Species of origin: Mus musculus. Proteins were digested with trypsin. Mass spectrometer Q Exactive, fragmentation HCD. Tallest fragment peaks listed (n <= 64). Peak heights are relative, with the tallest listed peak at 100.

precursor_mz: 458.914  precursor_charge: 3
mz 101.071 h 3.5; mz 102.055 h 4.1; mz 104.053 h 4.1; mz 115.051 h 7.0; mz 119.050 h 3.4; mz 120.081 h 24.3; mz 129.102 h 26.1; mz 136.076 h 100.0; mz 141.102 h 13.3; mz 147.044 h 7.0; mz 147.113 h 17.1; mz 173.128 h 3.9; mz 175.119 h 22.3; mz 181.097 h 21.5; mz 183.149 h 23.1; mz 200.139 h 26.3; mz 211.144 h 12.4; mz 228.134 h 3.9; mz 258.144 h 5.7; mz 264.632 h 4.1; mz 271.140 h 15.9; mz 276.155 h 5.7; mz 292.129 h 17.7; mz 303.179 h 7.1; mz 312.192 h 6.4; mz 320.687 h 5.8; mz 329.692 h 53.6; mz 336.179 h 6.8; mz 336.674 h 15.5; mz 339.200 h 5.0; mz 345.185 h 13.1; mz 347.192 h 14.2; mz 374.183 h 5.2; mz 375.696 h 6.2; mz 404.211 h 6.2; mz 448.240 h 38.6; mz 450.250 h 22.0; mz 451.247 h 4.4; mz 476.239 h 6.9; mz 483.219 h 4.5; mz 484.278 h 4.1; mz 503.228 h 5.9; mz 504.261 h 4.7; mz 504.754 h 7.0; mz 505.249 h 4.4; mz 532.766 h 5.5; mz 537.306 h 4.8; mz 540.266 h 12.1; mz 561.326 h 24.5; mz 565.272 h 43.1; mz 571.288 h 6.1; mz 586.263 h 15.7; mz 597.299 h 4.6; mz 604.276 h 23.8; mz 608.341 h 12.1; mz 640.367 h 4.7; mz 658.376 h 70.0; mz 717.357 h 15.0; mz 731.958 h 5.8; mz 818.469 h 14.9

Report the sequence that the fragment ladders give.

The precursor appears at m/z 458.914 with charge 3+; its neutral mass is 1373.720 Da.

The y series is read from the C-terminus and starts from water plus a proton (19.018):
y1 147.113: +128.095 = K
y2 276.155: +129.042 = E
y3 347.192: +71.037 = A
y4 448.240: +101.048 = T
y5 561.326: +113.086 = L/I
y6 658.376: +97.050 = P
Mass difference, last y ion to MH+: 716.35 = a gap that this step does not resolve

b series, N-terminal residue first, counted from a proton (1.007):
b(n) 374.183: +373.176 = a gap that this step does not resolve
b(n) 503.228: +129.045 = E
b(n) 604.276: +101.048 = T
b(n) 717.357: +113.081 = L/I

Result: [gap 373.176]ETLPLTAEK, incomplete where a mass is shown. L is written for L/I.

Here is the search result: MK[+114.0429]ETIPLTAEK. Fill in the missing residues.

373.176 Da is MK[+114.0429], whose residues add up to 373.178.
Its calculated mass is 1373.722 Da, and the precursor gives 1373.720.

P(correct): 99%
Ions assigned: imm(E) (102.055); imm(M) (104.053); y1-H2O (129.102); y1 (147.113); y2-H2O (258.144); y2 (276.155); internal-TIP (312.192); y6-H2O++ (320.687); y6++ (329.692); y3 (347.192); b2 (374.183); y4 (448.240); b3 (503.228); y5 (561.326); b4-H2O (586.263); b4 (604.276); y6-H2O (640.367); y6 (658.376); b5 (717.357)